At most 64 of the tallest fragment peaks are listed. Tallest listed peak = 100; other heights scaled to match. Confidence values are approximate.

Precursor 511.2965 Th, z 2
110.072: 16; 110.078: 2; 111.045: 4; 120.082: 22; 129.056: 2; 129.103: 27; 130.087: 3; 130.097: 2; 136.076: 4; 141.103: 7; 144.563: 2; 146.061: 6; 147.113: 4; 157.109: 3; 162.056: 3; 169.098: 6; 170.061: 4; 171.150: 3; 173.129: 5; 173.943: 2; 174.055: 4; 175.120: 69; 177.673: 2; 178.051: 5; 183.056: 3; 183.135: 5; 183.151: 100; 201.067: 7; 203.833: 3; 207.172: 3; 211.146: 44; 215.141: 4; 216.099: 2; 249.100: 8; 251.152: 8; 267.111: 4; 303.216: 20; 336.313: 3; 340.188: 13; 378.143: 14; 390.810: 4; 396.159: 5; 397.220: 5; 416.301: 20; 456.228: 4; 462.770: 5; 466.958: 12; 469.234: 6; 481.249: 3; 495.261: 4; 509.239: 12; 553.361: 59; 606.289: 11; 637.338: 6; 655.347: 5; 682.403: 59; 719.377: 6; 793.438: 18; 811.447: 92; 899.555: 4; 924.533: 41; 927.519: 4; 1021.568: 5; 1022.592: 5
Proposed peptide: PLEEHLKR
Match confidence: 99%
Next best: n/a
Modifications: none
Molecular formula: C45H76N14O13
Cleavages seen: 7 of 7
Protein: Rho GTPase-activating protein 17 (ARHGAP17, Q68EM7)
Residues: 253-260
Residues whose order the peaks leave open: none
Annotated peaks:
- imm(H), 110.072
- y1-H2O+, 157.109
- y1+, 175.120
- a2+, 183.151
- b2+, 211.146
- internal EH-H2O, 249.100
- internal HL, 251.152
- internal EH, 267.111
- y2+, 303.216
- b3+, 340.188
- y6-H2O++, 397.220
- y3+, 416.301
- y7++, 462.770
- b4+, 469.234
- internal LEEH, 509.239
- y4+, 553.361
- b5+, 606.289
- y5+, 682.403
- b6+, 719.377
- y6-H2O+, 793.438
- y6+, 811.447
- y7+, 924.533

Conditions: Sample species: Homo sapiens. Peptides were fragmented with HCD.